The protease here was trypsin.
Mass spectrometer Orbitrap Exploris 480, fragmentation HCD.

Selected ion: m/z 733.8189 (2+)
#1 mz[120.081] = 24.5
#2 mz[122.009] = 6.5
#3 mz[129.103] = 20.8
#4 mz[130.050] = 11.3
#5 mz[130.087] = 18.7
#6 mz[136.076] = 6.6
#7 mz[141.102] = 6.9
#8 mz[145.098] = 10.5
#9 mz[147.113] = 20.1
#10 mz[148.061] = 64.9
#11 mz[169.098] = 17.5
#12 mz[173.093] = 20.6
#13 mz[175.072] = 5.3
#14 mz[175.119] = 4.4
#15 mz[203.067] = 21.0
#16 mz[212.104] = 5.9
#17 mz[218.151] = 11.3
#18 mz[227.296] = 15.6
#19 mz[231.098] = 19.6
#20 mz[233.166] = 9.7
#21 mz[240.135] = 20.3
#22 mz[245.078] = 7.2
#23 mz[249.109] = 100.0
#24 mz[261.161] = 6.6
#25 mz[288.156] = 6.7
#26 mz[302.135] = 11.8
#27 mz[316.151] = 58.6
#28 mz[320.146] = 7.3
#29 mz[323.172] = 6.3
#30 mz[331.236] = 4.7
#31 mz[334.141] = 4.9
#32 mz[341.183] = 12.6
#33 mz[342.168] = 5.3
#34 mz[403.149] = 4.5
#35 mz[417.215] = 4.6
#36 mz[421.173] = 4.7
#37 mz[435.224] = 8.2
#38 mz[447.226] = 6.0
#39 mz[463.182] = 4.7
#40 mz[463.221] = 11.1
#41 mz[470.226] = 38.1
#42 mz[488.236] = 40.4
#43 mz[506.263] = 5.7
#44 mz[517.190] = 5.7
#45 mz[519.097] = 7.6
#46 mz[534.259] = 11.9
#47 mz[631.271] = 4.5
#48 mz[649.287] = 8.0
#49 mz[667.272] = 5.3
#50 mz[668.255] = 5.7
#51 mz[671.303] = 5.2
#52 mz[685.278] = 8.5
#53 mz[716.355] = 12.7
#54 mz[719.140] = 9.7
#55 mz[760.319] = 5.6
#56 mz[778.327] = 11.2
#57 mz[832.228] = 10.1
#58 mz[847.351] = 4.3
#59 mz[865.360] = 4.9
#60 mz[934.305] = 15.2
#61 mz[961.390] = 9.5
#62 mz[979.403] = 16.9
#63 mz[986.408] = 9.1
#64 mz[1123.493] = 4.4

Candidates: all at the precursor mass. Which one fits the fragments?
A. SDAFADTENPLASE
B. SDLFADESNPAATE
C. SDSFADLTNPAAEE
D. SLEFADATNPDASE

Best fit: B

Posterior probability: 0.99
Peak identities:
- y2+, 249.109
- y1+, 148.061
- b3+, 316.151
- y5+, 488.236
- y5-H2O+, 470.226
- immonium F, 120.081
- b2+, 203.067
- int(AT), 173.093
- int(PAA), 240.135
- y2-H2O+, 231.098
- int(PA), 169.098
- b9+, 979.403
- int(PAAT), 341.183
- b5+, 534.259
- y3-H2O+, 302.135
- y1-H2O+, 130.050
- b7+, 778.327
- b4+, 463.221
- int(AT-CO), 145.098
- int(LF-CO), 233.166
- b9-H2O+, 961.390
- y10-H2O+, 986.408
- a4+, 435.224
- b6+, 649.287
- y3+, 320.146
- int(DE), 245.078
- int(PA-CO), 141.102
- a3+, 288.156
- int(LF), 261.161
- int(DLFA), 447.226
- int(NP), 212.104
- a5+, 506.263
- b7-H2O+, 760.319
- a2+, 175.072
- y7-H2O+, 671.303
- int(FAD), 334.141
- b8+, 865.360
- int(FADE), 463.182
- int(ADES), 403.149
- b6-H2O+, 631.271
- b8-H2O+, 847.351